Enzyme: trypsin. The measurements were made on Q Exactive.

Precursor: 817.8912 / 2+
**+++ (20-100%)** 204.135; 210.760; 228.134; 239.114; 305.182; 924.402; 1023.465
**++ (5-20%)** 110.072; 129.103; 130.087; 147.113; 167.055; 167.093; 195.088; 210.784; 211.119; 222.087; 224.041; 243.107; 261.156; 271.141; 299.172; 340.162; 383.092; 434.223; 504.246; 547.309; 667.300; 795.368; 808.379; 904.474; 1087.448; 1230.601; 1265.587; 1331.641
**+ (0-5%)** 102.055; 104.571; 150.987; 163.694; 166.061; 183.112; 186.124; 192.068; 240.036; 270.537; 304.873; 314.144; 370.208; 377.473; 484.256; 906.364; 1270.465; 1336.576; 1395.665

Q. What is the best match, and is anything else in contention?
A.
1) GAVAANQVEGAYNEGGK, probability 99%

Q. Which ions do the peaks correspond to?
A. 102.055 immonium E; 129.103 y_1-H2O; 130.087 y_1-NH3; 147.113 y_1; 186.124 y_2-H2O; 204.135 y_2; 228.134 b_3; 261.156 y_3; 299.172 b_4; 314.144 internal-ANQ; 370.208 b_5; 484.256 b_6; 504.246 y_5; 667.300 y_6; 795.368 y_8; 924.402 y_9; 1023.465 y_10; 1265.587 y_12